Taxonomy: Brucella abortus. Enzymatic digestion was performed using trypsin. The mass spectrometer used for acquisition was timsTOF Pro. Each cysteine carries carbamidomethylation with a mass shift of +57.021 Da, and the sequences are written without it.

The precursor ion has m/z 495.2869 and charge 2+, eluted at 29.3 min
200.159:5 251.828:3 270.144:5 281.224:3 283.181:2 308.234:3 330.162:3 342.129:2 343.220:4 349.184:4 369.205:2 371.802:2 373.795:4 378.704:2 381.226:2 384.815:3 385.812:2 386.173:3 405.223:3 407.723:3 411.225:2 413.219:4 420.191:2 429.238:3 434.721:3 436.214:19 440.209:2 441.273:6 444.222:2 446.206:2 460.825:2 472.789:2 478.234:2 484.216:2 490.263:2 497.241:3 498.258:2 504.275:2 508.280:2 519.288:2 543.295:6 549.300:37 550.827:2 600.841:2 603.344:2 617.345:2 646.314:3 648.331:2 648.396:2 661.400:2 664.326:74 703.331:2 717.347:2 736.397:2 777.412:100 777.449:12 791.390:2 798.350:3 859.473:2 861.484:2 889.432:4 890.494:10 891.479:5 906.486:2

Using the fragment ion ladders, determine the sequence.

Charge 2+ and m/z 495.2869 put the neutral mass of the precursor at 988.559 Da.

y ions, from the C-terminus, starting at water plus a proton (19.018):
y(n) 349.184: +330.166 = unidentified residues
y(n) 436.214: +87.030 = S
y(n) 549.300: +113.086 = L/I
y(n) 664.326: +115.026 = D
y(n) 777.412: +113.086 = L/I
y(n) 890.494: +113.082 = L/I
Last y -> MH+ (whole peptide): 99.07 = V

These steps get as far as VLLDLS[330.166], leaving the gaps open. Each L may be isoleucine.

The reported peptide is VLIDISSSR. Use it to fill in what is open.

Gap 330.166 -> SSR (330.165)
Whole peptide: calculated 988.555 Da, measured 988.559.

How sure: 99%
Peak assignments: 308.234 = b3-H2O | 349.184 = y3 | 429.238 = internal IDIS | 436.214 = y4 | 441.273 = b4 | 549.300 = y5 | 646.314 = y6-H2O | 664.326 = y6 | 777.412 = y7 | 890.494 = y8